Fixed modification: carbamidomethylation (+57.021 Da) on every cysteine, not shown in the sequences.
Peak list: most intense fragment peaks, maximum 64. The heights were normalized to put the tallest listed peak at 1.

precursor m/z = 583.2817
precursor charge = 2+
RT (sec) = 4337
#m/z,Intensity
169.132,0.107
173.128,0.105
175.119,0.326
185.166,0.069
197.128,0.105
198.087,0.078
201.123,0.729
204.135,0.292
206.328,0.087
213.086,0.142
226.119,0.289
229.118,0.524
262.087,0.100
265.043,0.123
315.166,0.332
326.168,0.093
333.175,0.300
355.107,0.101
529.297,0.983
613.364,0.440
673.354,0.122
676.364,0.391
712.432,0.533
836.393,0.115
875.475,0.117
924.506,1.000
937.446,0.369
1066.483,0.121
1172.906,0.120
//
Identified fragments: 204.135 = y2 +GK, 333.175 = y3 +E, 529.297 = y5 +PV, 676.364 = y6 +F, 836.393 = y7 +C, 937.446 = y8 +T, 1066.483 = y9 +E, 229.118 = b2 +VE, 315.166 = y3-H2O, 201.123 = a2, 169.132 = internal-PV-CO, 197.128 = internal-PV, 262.087 = internal-TC, 326.168 = internal-PVE
Ranked matches:
* VETCFPVEGK (0.99)
PTMs: only the fixed ones
Chemical formula: C51H80N12O17S
Theoretical neutral mass: 1164.5485 Da
Mass error: +0.3 ppm
Explained intensity: 56%
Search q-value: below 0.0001
Protein match: Polyphosphate kinase (ppk, P0DP44)
Organism: Pseudomonas aeruginosa
Residues whose order the peaks leave open: P6-V7, G9-K10

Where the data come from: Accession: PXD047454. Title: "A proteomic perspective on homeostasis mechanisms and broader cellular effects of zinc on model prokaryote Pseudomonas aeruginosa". The sample was prepared from Pseudomonas aeruginosa PAO1. Sample conditions: material: cells; medium: M9 minimal medium; time: 16 h (mid-log phase). Protein digestion was performed with trypsin. Instrument for these spectra: Q Exactive.